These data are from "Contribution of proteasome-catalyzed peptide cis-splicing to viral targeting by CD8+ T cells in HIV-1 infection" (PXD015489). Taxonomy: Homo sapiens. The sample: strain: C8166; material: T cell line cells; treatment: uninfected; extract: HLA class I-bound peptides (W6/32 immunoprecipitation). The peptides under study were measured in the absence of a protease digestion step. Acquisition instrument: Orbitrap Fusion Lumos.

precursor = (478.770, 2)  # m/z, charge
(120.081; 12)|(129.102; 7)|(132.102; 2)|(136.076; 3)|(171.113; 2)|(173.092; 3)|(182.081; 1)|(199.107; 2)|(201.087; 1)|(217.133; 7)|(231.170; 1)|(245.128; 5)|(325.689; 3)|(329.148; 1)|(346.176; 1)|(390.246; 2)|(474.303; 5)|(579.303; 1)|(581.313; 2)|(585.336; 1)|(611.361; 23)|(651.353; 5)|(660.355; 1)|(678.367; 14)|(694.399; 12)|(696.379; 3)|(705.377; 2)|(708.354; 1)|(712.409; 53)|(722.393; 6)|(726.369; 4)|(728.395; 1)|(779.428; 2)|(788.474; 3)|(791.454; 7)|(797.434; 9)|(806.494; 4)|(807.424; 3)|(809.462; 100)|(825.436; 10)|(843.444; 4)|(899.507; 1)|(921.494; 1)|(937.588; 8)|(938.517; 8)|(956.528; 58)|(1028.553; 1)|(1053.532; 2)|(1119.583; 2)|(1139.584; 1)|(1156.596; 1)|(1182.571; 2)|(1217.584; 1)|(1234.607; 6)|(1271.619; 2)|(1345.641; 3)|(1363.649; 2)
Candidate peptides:
1. FPTHRSVL [99%]
PTMs: none
Calculated mass: 955.5240 Da
Explained intensity: 75%
Bond coverage: 6 of 7
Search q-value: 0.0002
From protein: Zinc finger and BTB domain-containing protein 7A (ZBTB7A, O95365)
Residues whose order the peaks leave open: R5-S6
Matched peaks: 120.081: imm F, 132.102: y1, 171.113: int. PT-CO, 199.107: int. PT, 217.133: a2, 231.170: y2, 245.128: b2, 346.176: b3, 474.303: y4, 579.303: int. PTHRS, 611.361: y5, 678.367: int. PTHRSV, 694.399: y6-H2O, 708.354: b6-H2O, 712.409: y6, 726.369: b6, 791.454: y7-H2O, 807.424: b7-H2O, 809.462: y7, 825.436: b7, 956.528: prec